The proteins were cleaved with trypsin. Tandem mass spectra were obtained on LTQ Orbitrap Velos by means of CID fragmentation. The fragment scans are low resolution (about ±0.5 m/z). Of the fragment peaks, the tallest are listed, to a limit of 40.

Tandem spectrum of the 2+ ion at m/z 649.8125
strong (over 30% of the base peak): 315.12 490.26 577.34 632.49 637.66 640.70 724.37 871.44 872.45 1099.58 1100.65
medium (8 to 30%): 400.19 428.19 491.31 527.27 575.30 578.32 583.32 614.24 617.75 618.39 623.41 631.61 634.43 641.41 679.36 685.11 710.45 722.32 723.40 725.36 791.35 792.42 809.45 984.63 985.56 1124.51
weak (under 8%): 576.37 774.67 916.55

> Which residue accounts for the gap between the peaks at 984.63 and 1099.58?
The peaks are 114.95 apart, matching aspartate (D) with residue mass 115.03.

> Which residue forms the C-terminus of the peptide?
Arginine, i.e. R.

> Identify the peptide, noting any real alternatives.
  AQDLFM[Oxidation]SPAFR | 99%

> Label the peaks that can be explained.
y4 (490.26), y5 (577.34), y6 (724.37), y7 (871.44), y8 (984.63), y9 (1099.58), y10^2+ (614.24), b3 (315.12), b4 (428.19), b5 (575.30), b6 (722.32), b7 (809.45), b10 (1124.51), b7-H2O (791.35), a4 (400.19), parent-H2O^2+ (640.70), y4 isotope (491.31), b5 isotope (576.37), y5 isotope (578.32), b6 isotope (723.40), y6 isotope (725.36), y7 isotope (872.45), y8 isotope (985.56), y9 isotope (1100.65)

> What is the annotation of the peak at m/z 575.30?
Ion b5 is the peak at m/z 575.30: the first 5 residues (AQDLF), charge 1+.